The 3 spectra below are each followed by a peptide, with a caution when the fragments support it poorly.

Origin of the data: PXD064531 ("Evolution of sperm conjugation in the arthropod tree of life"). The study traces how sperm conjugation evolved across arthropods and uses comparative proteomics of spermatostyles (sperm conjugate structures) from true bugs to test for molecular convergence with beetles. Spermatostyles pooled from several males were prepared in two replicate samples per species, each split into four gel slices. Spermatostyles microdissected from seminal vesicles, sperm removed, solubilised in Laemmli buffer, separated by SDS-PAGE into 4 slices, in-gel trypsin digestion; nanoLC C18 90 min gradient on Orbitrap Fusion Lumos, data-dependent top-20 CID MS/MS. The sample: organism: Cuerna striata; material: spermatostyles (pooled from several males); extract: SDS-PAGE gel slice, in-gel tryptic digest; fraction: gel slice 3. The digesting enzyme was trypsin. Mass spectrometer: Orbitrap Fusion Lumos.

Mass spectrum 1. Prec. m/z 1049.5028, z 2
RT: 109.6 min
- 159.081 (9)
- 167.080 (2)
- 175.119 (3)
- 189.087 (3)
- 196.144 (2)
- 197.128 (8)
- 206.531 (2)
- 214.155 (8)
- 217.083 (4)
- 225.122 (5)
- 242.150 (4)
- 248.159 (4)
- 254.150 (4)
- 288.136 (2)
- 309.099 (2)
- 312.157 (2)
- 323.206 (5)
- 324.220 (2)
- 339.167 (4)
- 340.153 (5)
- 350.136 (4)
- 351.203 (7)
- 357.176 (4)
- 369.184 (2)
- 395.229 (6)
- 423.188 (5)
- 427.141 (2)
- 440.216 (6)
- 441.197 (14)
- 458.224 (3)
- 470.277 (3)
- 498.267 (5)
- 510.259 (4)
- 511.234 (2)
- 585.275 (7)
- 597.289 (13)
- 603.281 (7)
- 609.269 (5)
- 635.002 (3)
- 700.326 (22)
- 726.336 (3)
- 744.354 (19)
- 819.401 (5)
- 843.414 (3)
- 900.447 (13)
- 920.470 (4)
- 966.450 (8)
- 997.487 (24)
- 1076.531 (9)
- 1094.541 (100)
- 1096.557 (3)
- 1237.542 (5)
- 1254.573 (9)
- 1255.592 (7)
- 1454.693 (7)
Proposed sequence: QLDTWSLC(+57.02)PPGVFSDFTK
Estimated confidence: 75%
Runners-up: something else (25%)
Measured neutral mass: 2096.991 Da
Fragment ions:
- 159.081 (9) "?"
- 167.080 (2) "?"
- 175.119 (3) "?"
- 189.087 (3) "int DT-CO"
- 196.144 (2) "?"
- 197.128 (8) "?"
- 206.531 (2) "?"
- 214.155 (8) "a(2)"
- 217.083 (4) "int DT"
- 225.122 (5) "b(2)-NH3"
- 242.150 (4) "b(2)"
- 248.159 (4) "y(2)"
- 254.150 (4) "int PGV"
- 288.136 (2) "int TW"
- 309.099 (2) "?"
- 312.157 (2) "?"
- 323.206 (5) "?"
- 324.220 (2) "?"
- 339.167 (4) "b(3)-H2O"
- 340.153 (5) "b(3)-NH3"
- 350.136 (4) "int FSD"
- 351.203 (7) "int PPGV"
- 357.176 (4) "b(3)"
- 369.184 (2) "?"
- 395.229 (6) "y(3)"
- 423.188 (5) "?"
- 427.141 (2) "?"
- 440.216 (6) "b(4)-H2O"
- 441.197 (14) "b(4)-NH3"
- 458.224 (3) "b(4)"
- 470.277 (3) "?"
- 498.267 (5) "int PPGVF"
- 510.259 (4) "y(4)"
- 511.234 (2) "?"
- 585.275 (7) "?"
- 597.289 (13) "y(5)"
- 603.281 (7) "int PGVFSD"
- 609.269 (5) "?"
- 635.002 (3) "?"
- 700.326 (22) "?"
- 726.336 (3) "y(6)-H2O"
- 744.354 (19) "y(6)"
- 819.401 (5) "?"
- 843.414 (3) "y(7)"
- 900.447 (13) "y(8)"
- 920.470 (4) "?"
- 966.450 (8) "?"
- 997.487 (24) "y(9)"
- 1076.531 (9) "y(10)-H2O"
- 1094.541 (100) "y(10)"
- 1096.557 (3) "?"
- 1237.542 (5) "y(11)-NH3"
- 1254.573 (9) "y(11)"
- 1255.592 (7) "b(11)"
- 1454.693 (7) "y(13)"

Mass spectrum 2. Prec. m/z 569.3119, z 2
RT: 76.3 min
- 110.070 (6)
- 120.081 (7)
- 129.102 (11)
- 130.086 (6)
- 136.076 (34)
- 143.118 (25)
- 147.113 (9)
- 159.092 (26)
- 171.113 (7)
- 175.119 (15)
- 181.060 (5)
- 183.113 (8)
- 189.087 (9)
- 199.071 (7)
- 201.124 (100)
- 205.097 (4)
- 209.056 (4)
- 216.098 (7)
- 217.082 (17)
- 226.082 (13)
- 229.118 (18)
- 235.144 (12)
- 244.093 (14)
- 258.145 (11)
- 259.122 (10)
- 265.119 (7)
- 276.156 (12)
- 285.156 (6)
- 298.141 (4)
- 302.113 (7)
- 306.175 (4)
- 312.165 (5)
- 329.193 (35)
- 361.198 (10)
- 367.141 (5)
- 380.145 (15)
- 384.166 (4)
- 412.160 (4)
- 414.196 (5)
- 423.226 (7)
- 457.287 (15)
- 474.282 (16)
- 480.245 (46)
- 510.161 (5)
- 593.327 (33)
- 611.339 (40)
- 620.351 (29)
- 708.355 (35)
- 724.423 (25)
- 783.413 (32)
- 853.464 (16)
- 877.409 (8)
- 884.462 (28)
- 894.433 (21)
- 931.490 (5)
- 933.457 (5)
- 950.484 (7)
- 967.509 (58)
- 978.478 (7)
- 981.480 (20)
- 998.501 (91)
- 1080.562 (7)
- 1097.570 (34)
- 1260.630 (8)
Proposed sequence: GINELHLWR
Estimated confidence: 75%
Runners-up: something else (25%)
Measured neutral mass: 1136.609 Da
Fragment ions:
- 110.070 (6) "imm(H)"
- 120.081 (7) "?"
- 129.102 (11) "?"
- 130.086 (6) "?"
- 136.076 (34) "?"
- 143.118 (25) "a(2)"
- 147.113 (9) "?"
- 159.092 (26) "imm(W)"
- 171.113 (7) "b(2)"
- 175.119 (15) "y(1)"
- 181.060 (5) "?"
- 183.113 (8) "?"
- 189.087 (9) "?"
- 199.071 (7) "?"
- 201.124 (100) "?"
- 205.097 (4) "?"
- 209.056 (4) "?"
- 216.098 (7) "?"
- 217.082 (17) "?"
- 226.082 (13) "?"
- 229.118 (18) "?"
- 235.144 (12) "?"
- 244.093 (14) "?"
- 258.145 (11) "?"
- 259.122 (10) "?"
- 265.119 (7) "?"
- 276.156 (12) "?"
- 285.156 (6) "b(3)"
- 298.141 (4) "?"
- 302.113 (7) "?"
- 306.175 (4) "y(4)^2"
- 312.165 (5) "?"
- 329.193 (35) "?"
- 361.198 (10) "y(2)"
- 367.141 (5) "?"
- 380.145 (15) "?"
- 384.166 (4) "?"
- 412.160 (4) "?"
- 414.196 (5) "b(4)"
- 423.226 (7) "?"
- 457.287 (15) "?"
- 474.282 (16) "y(3)"
- 480.245 (46) "?"
- 510.161 (5) "?"
- 593.327 (33) "y(4)-H2O"
- 611.339 (40) "y(4)"
- 620.351 (29) "?"
- 708.355 (35) "?"
- 724.423 (25) "y(5)"
- 783.413 (32) "?"
- 853.464 (16) "y(6)"
- 877.409 (8) "?"
- 884.462 (28) "?"
- 894.433 (21) "?"
- 931.490 (5) "?"
- 933.457 (5) "?"
- 950.484 (7) "y(7)-NH3"
- 967.509 (58) "y(7)"
- 978.478 (7) "?"
- 981.480 (20) "?"
- 998.501 (91) "?"
- 1080.562 (7) "?"
- 1097.570 (34) "?"
- 1260.630 (8) "?"

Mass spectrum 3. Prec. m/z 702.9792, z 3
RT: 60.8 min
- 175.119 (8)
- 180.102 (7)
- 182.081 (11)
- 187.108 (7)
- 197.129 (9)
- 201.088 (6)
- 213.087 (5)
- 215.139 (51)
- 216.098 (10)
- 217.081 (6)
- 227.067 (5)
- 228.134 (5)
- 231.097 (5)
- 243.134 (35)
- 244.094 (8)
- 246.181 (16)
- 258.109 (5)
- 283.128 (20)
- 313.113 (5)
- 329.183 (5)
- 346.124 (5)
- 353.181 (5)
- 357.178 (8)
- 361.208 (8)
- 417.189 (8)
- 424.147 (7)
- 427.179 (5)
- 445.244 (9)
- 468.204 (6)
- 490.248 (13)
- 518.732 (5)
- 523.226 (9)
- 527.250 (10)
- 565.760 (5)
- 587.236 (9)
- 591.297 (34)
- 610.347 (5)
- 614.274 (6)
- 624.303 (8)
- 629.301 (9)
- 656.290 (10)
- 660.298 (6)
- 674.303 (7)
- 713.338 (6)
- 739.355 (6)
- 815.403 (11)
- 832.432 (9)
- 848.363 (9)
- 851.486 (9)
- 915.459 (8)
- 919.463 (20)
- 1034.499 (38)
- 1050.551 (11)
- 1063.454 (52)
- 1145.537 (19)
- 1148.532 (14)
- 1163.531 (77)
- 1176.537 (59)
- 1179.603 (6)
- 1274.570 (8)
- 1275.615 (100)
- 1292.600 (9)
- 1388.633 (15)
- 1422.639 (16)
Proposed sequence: TEHTQNHSQIVM(+15.99)AEAMTY
Estimated confidence: 50%
Runners-up: TEHTQNHSQIVMAEAM(+15.99)TY (45%)
Too few site-determining ions to place the modification firmly.
Measured neutral mass: 2105.916 Da
Fragment ions (first sequence):
- 175.119 (8) "?"
- 180.102 (7) "?"
- 182.081 (11) "y(1)"
- 187.108 (7) "?"
- 197.129 (9) "?"
- 201.088 (6) "?"
- 213.087 (5) "b(2)-H2O"
- 215.139 (51) "?"
- 216.098 (10) "?"
- 217.081 (6) "?"
- 227.067 (5) "?"
- 228.134 (5) "?"
- 231.097 (5) "b(2)"
- 243.134 (35) "?"
- 244.094 (8) "?"
- 246.181 (16) "?"
- 258.109 (5) "?"
- 283.128 (20) "y(2)"
- 313.113 (5) "?"
- 329.183 (5) "int SQI"
- 346.124 (5) "?"
- 353.181 (5) "?"
- 357.178 (8) "?"
- 361.208 (8) "?"
- 417.189 (8) "?"
- 424.147 (7) "?"
- 427.179 (5) "?"
- 445.244 (9) "?"
- 468.204 (6) "b(8)^2"
- 490.248 (13) "?"
- 518.732 (5) "?"
- 523.226 (9) "b(9)-H2O^2"
- 527.250 (10) "?"
- 565.760 (5) "?"
- 587.236 (9) "?"
- 591.297 (34) "?"
- 610.347 (5) "?"
- 614.274 (6) "?"
- 624.303 (8) "?"
- 629.301 (9) "b(11)-H2O^2"
- 656.290 (10) "?"
- 660.298 (6) "?"
- 674.303 (7) "?"
- 713.338 (6) "?"
- 739.355 (6) "?"
- 815.403 (11) "?"
- 832.432 (9) "?"
- 848.363 (9) "b(7)"
- 851.486 (9) "?"
- 915.459 (8) "?"
- 919.463 (20) "?"
- 1034.499 (38) "?"
- 1050.551 (11) "?"
- 1063.454 (52) "b(9)"
- 1145.537 (19) "?"
- 1148.532 (14) "?"
- 1163.531 (77) "?"
- 1176.537 (59) "b(10)"
- 1179.603 (6) "?"
- 1274.570 (8) "?"
- 1275.615 (100) "b(11)"
- 1292.600 (9) "?"
- 1388.633 (15) "?"
- 1422.639 (16) "b(12)"